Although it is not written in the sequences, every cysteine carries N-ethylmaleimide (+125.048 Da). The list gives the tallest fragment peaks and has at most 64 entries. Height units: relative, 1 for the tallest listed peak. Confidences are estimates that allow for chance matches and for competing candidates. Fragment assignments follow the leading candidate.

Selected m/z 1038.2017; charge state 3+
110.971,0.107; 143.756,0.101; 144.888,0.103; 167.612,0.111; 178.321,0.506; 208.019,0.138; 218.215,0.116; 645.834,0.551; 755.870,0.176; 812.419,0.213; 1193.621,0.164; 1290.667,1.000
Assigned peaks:
645.834	y12++
755.870	b13++
812.419	b14++
1193.621	y11
1290.667	y12
Sequences that fit:
  KPQTEQLDLSNQQLAQPPSLADYSALTR - 60%
Precursor neutral mass: 3111.583 Da

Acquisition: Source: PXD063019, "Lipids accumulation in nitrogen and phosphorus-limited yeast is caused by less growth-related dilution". Species in the dataset: Yarrowia lipolytica and Rhodotorula toruloides. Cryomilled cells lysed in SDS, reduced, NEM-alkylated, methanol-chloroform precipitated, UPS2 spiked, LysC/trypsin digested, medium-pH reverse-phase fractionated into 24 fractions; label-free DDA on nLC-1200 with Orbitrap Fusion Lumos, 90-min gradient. Conditions of this sample: strain: IFO0880; material: cells; method: label-free data-dependent acquisition, Orbitrap Fusion Lumos. Cleaved with trypsin. Ions fragmented via HCD.